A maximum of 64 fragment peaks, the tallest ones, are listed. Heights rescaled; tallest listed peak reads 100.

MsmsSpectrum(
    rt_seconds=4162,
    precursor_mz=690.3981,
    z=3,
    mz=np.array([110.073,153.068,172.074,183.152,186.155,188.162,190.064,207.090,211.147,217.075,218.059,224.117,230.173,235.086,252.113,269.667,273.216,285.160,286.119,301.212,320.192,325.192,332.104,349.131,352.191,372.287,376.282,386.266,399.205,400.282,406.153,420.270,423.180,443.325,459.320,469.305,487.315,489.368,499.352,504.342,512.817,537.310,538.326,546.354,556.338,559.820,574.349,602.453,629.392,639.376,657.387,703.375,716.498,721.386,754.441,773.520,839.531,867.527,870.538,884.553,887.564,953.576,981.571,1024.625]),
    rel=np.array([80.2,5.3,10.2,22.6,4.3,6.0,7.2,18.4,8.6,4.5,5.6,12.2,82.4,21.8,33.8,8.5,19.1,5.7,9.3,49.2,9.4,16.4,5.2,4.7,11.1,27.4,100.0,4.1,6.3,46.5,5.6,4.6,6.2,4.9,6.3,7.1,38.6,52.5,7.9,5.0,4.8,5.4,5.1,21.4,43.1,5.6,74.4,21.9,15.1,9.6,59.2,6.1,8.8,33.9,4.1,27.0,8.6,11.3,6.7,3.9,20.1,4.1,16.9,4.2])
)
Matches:
* [TMT6plex]-AVSSM[Oxidation]PLNHNGNLIK[TMT6plex] (prob. 0.99)
Modified residues: a TMT 6/10/11-plex tag on the N-terminus, oxidation on M5 and a TMT 6/10/11-plex tag on K15
Formula: C84[13C]8H155N23[15N]2O26S
Error: +10.6 ppm
Intensity explained: 83%
From protein: Peptidase M29 aminopeptidase II (Dhaf_2902, B8FYK2)
Position in protein: 263-277
Organism: Desulfitobacterium hafniense
Observed mass: 2068.172 Da
Assigned peaks: y1 376.28, y2 489.37, y3 602.45, y4 716.50, y5 773.52, y6 887.56, y7 1024.63, y7²⁺ 512.82, b1 301.21, b2 400.28, b3 487.32, b4 574.35, b5 721.39, y6-NH3 870.54, b3-H2O 469.31, b4-H2O 556.34, b5-CH4SO 657.39, b5-H2O 703.38, b6-CH4SO 754.44, b7-CH4SO 867.53, b8-CH4SO 981.57, a1 273.22, a2 372.29, a3 459.32, a4 546.35, internal-NG 172.07, internal-PL-CO 183.15, internal-PL 211.15, internal-NH-CO 224.12, internal-NH 252.11, internal-GNL 285.16, internal-NGN 286.12, internal-PLN 325.19, internal-NGNL 399.21, internal-NHNG 423.18, Imm-H 110.07, tag ion 230.17

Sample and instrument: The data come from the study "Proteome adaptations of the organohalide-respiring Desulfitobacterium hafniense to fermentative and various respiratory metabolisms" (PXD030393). The sample was taken from Desulfitobacterium hafniense DCB-2. Conditions of this sample: strain: DCB-2; material: cells; extract: OFF-Gel peptide fraction; fraction: 12. Proteins were cut into peptides with trypsin. Acquired on Orbitrap Fusion Lumos with HCD.